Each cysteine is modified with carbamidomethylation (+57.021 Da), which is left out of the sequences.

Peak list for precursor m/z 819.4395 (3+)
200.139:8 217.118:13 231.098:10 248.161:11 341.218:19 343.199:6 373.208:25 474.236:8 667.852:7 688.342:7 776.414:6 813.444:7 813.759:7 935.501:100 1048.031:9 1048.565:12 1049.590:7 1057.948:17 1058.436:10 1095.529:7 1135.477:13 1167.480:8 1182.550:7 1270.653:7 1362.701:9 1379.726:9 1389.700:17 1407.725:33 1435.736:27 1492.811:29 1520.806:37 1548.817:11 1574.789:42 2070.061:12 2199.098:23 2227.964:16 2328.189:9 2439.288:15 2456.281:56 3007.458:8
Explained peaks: y2 = 248.161, int. GALT = 343.199, y9 = 935.501, b19(2+) = 1048.031, b11 = 1270.653, a12 = 1379.726, b12-H2O = 1389.700, b12 = 1407.725, a13 = 1492.811, b13 = 1520.806, y19 = 2070.061, y20 = 2199.098
Peptide candidates:
- KKELDEAIQNTHLPAFMGALTK isolated at M+1 0.90
Mods: none | Molecular formula: C109H179N29O33S | Calculated mass: 2454.2941 Da | Bonds covered: 7 of 21 | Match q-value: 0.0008 | Source protein: Glutathione transferase (NEMVEDRAFT_v1g162659, A7RTW9) | Position in protein: 117-138 | Order not shown by the fragments: L4-T11, P14-A19, T21-K22

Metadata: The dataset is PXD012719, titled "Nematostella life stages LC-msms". Source species: Nematostella vectensis. The proteins underwent trypsin digestion. Instrument: Q Exactive. Fragments with a clear isotope pattern were recalculated as singly charged ions.